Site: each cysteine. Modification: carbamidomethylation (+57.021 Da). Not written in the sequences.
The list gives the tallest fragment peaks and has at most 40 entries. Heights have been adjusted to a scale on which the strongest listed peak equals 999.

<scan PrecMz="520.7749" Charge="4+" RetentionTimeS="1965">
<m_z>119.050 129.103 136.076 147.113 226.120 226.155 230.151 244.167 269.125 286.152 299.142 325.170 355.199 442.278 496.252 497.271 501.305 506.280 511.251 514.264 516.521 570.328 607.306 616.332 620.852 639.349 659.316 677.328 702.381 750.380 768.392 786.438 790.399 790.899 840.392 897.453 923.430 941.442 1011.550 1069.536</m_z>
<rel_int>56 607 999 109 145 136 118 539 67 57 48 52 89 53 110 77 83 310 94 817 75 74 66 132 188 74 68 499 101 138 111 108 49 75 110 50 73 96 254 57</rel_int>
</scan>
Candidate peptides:
1. ERLDYYTKPQGLDKEPK (confident, 99%)
Modifications: none
Chemical formula: C93H146N24O30
Mass error: +3.3 ppm
Matched intensity: 92%
Order not fixed by the main ion series: E1-R2, L3-D4, P9-Q10, G11-L12, K14-E15
Fragment assignments: y(1)-H2O 129.103 | Y immonium 136.076 | y(1) 147.113 | int PQ 226.120 | y(2)-H2O 226.155 | int TK 230.151 | y(2) 244.167 | b(2)-NH3 269.125 | b(2) 286.152 | y(3)-H2O 355.199 | b(4)-H2O 496.252 | y(9)-H2O²⁺ 497.271 | y(4) 501.305 | y(9)²⁺ 506.280 | int PQGLD 511.251 | b(4) 514.264 | prec-NH3⁴⁺ 516.521 | y(10)²⁺ 570.328 | y(5) 616.332 | y(11)²⁺ 620.852 | int PQGLDK 639.349 | b(5)-H2O 659.316 | b(5) 677.328 | y(12)²⁺ 702.381 | y(7) 786.438 | b(13)²⁺ 790.399 | b(13)²⁺+i 790.899 | b(6) 840.392 | b(7)-H2O 923.430 | b(7) 941.442 | y(9) 1011.550 | b(8) 1069.536

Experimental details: Origin (species): Homo sapiens. Proteolysis: trypsin. How were the ions fragmented? By HCD.